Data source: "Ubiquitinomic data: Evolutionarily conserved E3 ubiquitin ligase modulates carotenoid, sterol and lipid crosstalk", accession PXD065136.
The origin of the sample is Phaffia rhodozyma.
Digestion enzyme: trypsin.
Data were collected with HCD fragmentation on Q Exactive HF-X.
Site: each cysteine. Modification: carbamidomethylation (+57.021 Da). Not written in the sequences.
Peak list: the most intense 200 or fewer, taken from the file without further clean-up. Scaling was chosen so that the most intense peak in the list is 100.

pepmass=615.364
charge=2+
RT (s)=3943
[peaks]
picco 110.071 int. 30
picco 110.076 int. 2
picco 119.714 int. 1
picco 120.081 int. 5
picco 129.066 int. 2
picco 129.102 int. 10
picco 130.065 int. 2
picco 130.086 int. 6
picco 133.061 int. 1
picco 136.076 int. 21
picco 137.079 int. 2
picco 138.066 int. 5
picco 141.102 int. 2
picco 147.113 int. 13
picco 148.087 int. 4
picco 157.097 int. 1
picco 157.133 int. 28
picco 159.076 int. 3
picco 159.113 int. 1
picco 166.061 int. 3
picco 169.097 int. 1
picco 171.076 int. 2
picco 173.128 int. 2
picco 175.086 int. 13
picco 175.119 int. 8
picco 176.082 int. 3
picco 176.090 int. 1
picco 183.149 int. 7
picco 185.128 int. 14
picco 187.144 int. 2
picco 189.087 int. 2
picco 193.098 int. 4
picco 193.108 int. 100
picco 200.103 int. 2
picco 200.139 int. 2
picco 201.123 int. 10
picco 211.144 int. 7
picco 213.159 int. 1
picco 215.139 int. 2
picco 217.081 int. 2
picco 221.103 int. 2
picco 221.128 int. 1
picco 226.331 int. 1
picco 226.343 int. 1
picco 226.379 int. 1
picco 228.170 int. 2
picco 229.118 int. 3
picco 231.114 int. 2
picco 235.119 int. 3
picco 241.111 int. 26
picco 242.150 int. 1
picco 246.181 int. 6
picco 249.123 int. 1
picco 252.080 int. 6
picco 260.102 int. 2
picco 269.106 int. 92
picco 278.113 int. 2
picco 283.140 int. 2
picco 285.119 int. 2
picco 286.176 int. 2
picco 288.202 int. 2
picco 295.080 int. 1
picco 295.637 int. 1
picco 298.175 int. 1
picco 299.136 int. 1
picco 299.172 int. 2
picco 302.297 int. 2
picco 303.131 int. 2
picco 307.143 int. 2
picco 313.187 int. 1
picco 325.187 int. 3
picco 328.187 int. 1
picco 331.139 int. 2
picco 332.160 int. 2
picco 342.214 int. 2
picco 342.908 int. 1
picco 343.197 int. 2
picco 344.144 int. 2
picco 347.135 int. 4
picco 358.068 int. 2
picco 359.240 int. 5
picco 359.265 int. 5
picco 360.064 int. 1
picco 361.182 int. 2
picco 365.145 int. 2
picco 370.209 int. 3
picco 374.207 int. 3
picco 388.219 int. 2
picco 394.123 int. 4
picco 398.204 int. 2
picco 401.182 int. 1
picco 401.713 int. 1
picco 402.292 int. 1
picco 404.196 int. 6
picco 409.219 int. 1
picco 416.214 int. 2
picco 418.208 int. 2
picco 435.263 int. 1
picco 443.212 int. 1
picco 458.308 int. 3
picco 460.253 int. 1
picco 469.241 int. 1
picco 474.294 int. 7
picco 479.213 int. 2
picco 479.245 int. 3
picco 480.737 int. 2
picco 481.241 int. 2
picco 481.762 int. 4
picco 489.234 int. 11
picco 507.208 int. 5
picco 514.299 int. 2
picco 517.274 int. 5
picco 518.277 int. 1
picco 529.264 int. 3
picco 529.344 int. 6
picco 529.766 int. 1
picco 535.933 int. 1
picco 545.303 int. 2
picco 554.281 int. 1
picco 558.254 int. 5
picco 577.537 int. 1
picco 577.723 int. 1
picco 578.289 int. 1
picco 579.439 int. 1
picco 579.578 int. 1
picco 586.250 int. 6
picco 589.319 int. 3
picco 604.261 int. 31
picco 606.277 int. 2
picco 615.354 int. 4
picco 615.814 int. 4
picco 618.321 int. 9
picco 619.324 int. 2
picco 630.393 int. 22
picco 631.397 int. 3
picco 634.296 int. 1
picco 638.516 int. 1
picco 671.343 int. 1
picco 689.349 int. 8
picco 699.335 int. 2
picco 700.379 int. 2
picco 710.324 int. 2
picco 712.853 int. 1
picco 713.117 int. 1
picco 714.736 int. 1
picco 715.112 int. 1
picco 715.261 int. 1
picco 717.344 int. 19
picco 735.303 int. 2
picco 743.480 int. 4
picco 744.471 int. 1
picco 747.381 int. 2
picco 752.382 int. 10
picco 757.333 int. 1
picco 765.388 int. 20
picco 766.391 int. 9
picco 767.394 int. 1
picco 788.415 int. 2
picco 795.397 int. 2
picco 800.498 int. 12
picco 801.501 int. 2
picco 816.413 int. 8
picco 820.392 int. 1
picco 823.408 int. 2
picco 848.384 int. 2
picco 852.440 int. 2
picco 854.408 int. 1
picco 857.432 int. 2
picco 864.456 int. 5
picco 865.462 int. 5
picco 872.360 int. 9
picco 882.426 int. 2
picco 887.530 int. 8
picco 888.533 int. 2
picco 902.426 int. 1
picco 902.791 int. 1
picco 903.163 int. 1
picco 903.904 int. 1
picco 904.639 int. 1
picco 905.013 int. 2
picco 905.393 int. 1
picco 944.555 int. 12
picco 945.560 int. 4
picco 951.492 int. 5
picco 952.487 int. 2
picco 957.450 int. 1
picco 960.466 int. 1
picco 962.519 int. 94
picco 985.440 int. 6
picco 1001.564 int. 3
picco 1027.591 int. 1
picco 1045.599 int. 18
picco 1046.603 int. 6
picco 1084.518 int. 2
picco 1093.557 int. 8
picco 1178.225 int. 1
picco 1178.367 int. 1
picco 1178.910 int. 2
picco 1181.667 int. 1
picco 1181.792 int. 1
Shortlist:
- AITGSGITAVAIR | 0.99
Mods: none
Elemental formula: C53H96N16O17
Share of listed intensity explained: 16%
Backbone bonds with an ion: 11 of 12
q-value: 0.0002
Protein's organism: Phaffia rhodozyma
Measured neutral mass: 1228.713 Da
Residues whose order the peaks leave open: A1-I2
Marked peaks: 157.133 (a2) | 630.393 (y6) | 1045.599 (y11) | 185.128 (b2) | 944.555 (y10) | 800.498 (y8) | 887.530 (y9) | 175.119 (y1) | 529.344 (y5) | 1046.603 (y11 isotope) | 359.240 (y3) | 945.560 (y10 isotope) | 743.480 (y7) | 458.308 (y4) | 631.397 (y6 isotope) | 325.187 (b4-18) | 801.501 (y8 isotope) | 286.176 (b3) | 888.533 (y9 isotope) | 514.299 (y11-18(2+)) | 342.214 (y3-17) | 343.197 (b4) | 288.202 (y2) | 469.241 (b6-18) | 435.263 (y9-18(2+)) | 1027.591 (y11-18)
Probable co-eluting peptide: HMPIYDDIVK (2+), giving 147.113 (y1) | 246.181 (y2) | 269.106 (b2) | 359.265 (y3) | 474.294 (y4) | 479.245 (b4) | 589.319 (y5) | 752.382 (y6) | 757.333 (b6) | 865.462 (y7) | 872.360 (b7) | 962.519 (y8) | 985.440 (b8) | 1084.518 (b9) | 1093.557 (y9)